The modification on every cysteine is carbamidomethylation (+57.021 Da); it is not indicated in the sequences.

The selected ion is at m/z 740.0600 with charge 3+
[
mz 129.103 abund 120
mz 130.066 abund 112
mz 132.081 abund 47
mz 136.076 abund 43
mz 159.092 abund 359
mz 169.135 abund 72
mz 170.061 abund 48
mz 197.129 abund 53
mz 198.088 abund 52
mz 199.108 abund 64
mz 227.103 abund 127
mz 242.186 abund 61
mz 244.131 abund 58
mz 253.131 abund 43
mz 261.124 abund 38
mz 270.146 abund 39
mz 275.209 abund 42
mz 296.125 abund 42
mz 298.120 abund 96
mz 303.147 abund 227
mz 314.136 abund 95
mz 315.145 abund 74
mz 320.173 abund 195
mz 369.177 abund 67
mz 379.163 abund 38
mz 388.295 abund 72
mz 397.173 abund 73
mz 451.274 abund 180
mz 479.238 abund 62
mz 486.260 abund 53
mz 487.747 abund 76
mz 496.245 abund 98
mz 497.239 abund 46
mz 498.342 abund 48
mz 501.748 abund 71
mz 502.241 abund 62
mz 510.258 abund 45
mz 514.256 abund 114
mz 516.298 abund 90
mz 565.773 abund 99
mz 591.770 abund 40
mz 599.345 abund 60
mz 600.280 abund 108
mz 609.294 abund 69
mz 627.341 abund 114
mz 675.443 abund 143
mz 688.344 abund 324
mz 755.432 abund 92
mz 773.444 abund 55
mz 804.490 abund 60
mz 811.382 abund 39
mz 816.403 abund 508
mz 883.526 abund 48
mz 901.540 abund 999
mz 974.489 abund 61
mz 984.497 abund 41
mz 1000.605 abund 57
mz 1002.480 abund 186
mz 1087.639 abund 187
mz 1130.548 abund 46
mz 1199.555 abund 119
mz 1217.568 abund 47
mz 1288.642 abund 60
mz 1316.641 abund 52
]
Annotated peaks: y8 at 901.54, b7 at 816.40, W immonium at 159.09, b6 at 688.34, b2-NH3 at 303.15, b2 at 320.17, y10 at 1087.64, b8 at 1002.48, y8 2+ at 451.27, y6 at 675.44, int. PE at 227.10, y1-H2O at 129.10, b10-H2O at 1199.56, int. PESTV at 514.26, int. PESTVL at 627.34, b10-H2O 2+ at 600.28, b9 2+ at 565.77, int. PES at 314.14, b4 at 516.30, int. QW at 315.15, y3 at 388.30, int. PV-CO at 169.14, b8 2+ at 501.75, b10 2+ at 609.29, int. PVGD at 369.18, int. PE-CO at 199.11, a8 at 974.49, int. LK at 242.19, a11 at 1288.64, y7 at 804.49, y11-H2O 2+ at 599.35, y9 at 1000.61, int. PV at 197.13, b11 at 1316.64, y8-H2O at 883.53, b10 at 1217.57, int. PVGDQ at 497.24, b9 at 1130.55, Y immonium at 136.08, y2 at 275.21, int. PES-H2O at 296.13
Ranked matches:
  YRPVGDQWQSVPESTVLKK isolated at M+1 [90%]
PTMs: none; Formula: C100H157N27O30; Theoretical neutral mass: 2216.1590 Da; Explained intensity: 80%; Cleavages seen: 12 of 18; Precursor neutral mass: 2217.158 Da (M+1 peak)

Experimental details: In terms of species, the sample is from Homo sapiens. Method used for fragmentation: HCD.